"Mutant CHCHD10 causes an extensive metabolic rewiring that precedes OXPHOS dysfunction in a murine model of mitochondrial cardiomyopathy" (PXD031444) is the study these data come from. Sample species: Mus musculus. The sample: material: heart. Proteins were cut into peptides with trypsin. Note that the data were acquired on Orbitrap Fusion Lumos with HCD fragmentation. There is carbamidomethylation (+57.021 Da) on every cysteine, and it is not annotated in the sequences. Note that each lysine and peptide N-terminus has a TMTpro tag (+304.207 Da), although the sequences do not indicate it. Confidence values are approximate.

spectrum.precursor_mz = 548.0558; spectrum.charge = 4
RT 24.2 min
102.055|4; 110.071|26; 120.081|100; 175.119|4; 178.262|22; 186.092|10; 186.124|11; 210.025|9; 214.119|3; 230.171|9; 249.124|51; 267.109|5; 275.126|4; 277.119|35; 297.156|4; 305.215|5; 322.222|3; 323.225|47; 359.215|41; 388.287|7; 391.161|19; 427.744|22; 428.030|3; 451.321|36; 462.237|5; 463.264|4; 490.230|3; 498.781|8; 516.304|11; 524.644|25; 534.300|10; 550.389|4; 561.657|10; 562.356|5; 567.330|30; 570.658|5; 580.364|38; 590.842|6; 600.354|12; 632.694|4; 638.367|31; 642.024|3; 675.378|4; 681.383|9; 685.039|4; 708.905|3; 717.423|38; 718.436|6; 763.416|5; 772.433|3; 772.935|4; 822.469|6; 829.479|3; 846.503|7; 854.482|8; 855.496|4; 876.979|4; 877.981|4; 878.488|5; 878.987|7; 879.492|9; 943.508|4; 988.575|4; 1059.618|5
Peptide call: FENVQSLAAAHHEK (confidence 0.99)
Calculated mass: 2188.1886 Da
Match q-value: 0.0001
Source protein: Spectrin alpha chain, erythrocytic 1 (Spta1, P08032)
Residues: 1693-1706
Taxon: Mus musculus
Neutral mass: 2188.194 Da
Annotation: 451.321 -> y1 +K | 580.364 -> y2 +E | 717.423 -> y3 +H | 359.215 -> y3^2 | 854.482 -> y4 +H | 427.744 -> y4^2 | 463.264 -> y5^2 +A | 498.781 -> y6^2 +A | 534.300 -> y7^2 +A | 590.842 -> y8^2 +L | 562.356 -> y2-H2O | 186.124 -> internal NV-CO | 214.119 -> internal NV | 267.109 -> internal HE | 275.126 -> internal HH | 102.055 -> immonium E | 110.071 -> immonium H | 120.081 -> immonium F | 305.215 -> intact tag